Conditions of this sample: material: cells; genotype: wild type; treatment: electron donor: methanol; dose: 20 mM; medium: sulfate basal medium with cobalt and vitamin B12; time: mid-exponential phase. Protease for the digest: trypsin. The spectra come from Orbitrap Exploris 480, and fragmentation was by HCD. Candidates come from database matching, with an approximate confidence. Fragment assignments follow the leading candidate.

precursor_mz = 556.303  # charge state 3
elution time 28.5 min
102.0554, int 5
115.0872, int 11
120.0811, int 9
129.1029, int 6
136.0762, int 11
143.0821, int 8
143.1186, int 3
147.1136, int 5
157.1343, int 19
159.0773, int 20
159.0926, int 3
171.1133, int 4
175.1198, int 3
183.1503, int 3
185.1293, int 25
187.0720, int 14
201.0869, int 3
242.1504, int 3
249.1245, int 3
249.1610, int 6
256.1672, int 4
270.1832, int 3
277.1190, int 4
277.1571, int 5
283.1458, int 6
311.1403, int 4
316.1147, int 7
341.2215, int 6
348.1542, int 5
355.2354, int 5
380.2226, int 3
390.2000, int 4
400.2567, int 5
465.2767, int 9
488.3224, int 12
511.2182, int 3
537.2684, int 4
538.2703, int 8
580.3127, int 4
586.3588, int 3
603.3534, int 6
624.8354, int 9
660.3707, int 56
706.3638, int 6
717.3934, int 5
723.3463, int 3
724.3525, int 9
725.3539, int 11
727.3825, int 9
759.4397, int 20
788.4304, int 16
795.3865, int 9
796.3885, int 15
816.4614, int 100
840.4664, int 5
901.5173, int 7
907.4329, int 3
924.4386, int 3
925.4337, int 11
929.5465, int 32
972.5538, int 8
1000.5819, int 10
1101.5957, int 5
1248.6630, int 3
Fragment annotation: E immonium = 102.0554; a2 = 115.0872; F immonium = 120.0811; y1-H2O = 129.1029; Y immonium = 136.0762; b2 = 143.0821; y1 = 147.1136; b3 = 256.1672; y11²⁺ = 624.8354; y12²⁺ = 706.3638; y6 = 717.3934; y7 = 788.4304; y8 = 901.5173; y9 = 972.5538; y10 = 1101.5957; y11 = 1248.6630
Peptide call: AALYFEAIAQQDAKK
Match confidence: 99%
Calculated mass: 1665.8726 Da; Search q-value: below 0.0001; Order not shown by the fragments: Q10-K14